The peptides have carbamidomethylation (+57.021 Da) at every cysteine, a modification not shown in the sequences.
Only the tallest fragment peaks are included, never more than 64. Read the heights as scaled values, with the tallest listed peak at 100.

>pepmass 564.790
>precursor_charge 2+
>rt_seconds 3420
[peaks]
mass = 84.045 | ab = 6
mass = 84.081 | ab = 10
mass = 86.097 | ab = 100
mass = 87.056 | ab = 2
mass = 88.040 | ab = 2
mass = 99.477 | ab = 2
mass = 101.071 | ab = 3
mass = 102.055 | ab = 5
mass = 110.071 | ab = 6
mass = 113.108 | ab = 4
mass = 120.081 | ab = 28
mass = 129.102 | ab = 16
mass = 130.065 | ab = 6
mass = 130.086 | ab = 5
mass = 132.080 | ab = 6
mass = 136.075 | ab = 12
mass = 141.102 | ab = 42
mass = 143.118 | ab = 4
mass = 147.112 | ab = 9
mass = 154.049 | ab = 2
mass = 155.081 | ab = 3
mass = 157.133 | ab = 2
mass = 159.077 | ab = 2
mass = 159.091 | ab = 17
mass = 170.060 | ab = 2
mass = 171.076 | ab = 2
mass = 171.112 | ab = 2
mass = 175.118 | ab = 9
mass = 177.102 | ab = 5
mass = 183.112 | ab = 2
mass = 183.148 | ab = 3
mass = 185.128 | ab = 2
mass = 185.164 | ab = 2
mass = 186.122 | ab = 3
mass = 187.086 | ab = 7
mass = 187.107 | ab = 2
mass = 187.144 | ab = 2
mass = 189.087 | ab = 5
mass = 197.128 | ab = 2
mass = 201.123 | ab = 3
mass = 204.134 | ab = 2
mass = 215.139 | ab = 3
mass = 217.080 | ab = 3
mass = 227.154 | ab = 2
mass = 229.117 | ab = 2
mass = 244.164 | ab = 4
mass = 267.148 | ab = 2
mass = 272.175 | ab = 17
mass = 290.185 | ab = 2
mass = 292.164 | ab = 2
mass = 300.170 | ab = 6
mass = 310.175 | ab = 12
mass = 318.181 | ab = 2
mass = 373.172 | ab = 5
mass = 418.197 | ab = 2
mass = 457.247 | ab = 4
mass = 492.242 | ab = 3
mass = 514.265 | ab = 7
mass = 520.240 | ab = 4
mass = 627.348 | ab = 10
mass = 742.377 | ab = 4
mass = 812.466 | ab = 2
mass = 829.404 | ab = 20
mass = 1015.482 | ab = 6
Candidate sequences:
  IWSDLGFYK	near certain, 99%
PTMs: none
Monoisotopic mass: 1127.5651 Da
Share of listed intensity explained: 65%
Cleavages seen: 8 of 8
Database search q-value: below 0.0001
Protein: Fungal lipase-type domain-containing protein (PHATR_43856, B5Y4J7)
Location: 370-378
Organism: Phaeodactylum tricornutum
Precursor neutral mass: 1127.565 Da
Order not fixed by the main ion series: none
What each peak is: 147.112 -> y1, 310.175 -> y2, 457.247 -> y3, 514.265 -> y4, 627.348 -> y5, 742.377 -> y6, 829.404 -> y7, 1015.482 -> y8, 300.170 -> b2, 129.102 -> y1-H2O, 130.086 -> y1-NH3, 292.164 -> y2-H2O, 272.175 -> a2, 143.118 -> int LG-CO, 171.112 -> int LG, 201.123 -> int DL-CO, 229.117 -> int DL, 318.181 -> int LGF, 373.172 -> int SDLG, 84.081 -> immonium K-NH3, 86.097 -> immonium L/I, 88.040 -> immonium D, 120.081 -> immonium F, 136.075 -> immonium Y, 159.091 -> immonium W

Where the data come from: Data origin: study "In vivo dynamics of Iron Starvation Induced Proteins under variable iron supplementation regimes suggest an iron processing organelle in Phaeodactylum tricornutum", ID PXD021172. Source organism: Phaeodactylum tricornutum. The sample: material: cells. The digestion used trypsin. Recorded on Q Exactive Plus.